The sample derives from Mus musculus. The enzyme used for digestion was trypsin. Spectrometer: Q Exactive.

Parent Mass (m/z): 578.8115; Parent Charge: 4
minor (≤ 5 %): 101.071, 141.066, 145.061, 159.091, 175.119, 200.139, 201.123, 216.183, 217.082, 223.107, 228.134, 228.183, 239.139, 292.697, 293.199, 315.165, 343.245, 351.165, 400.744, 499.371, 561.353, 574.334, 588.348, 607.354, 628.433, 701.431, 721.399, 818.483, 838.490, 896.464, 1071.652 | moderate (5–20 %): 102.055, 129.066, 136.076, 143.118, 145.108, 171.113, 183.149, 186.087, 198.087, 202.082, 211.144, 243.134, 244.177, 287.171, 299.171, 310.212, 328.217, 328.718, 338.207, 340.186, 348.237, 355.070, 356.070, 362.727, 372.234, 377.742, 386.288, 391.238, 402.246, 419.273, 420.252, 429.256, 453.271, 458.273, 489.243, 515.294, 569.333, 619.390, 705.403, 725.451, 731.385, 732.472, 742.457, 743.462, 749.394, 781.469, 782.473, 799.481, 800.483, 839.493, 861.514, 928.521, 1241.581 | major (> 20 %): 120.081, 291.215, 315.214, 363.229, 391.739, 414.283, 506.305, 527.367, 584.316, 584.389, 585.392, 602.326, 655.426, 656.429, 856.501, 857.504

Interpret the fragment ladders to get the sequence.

Taking the precursor at m/z 578.8115 with its charge of 4+, we get a neutral mass of 2311.217 Da.

y series, read from the C-terminus, starting from water plus a proton (19.018):
y1 291.215: +272.197 = K(+144.10)
y2 419.273: +128.058 = Q
y3 506.305: +87.032 = S
y4 619.390: +113.085 = L/I
y5 732.472: +113.082 = L/I
y6 861.514: +129.042 = E
y8 1071.652: +210.138 = possibly L/I + P (order not shown)
Difference between MH+ and the last y ion: 1240.57 = a stretch that the mass alone does not identify

b-ion ladder, read starting at the N-terminus, from a single proton (1.007):
b1 244.177: +243.170 = V with the terminal +144.10
b2 343.245: +99.068 = V
b3 458.273: +115.028 = D
b4 515.294: +57.021 = G
b5 602.326: +87.032 = S
b6 749.394: +147.068 = F
b7 896.464: +147.070 = F
b 1241.581: +345.117 = a stretch that the mass alone does not identify

What the steps support is [iTRAQ4plex]-VVDGSFF<345.117><210.138>ELLSQK[iTRAQ4plex]; they leave the rest open. L = Leu or Ile.

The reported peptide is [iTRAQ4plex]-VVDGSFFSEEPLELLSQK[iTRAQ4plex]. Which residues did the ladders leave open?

The gap of 345.117 is SEE, calculated 345.117.
The gap of 210.138 is PL, calculated 210.137.
The peptide's calculated mass is 2311.219 Da.

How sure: 0.99
Fragment annotation:
ion	m/z
imm. F	120.081
y3	506.305
y1	291.215
b5	602.326
b5-H2O	584.316
internal EPL	340.186
b6-H2O	731.385
y4	619.390
b3	458.273
b6	749.394
b1	244.177
cleaved tag	145.108
y2-NH3	402.246
y2	419.273
y5	732.472
b4	515.294
b10	1241.581
y6	861.514
internal PLEL	453.271
imm. E	102.055
b7	896.464
imm. Q	101.071
a5	574.334
y8	1071.652
a6	721.399
b2	343.245
a1	216.183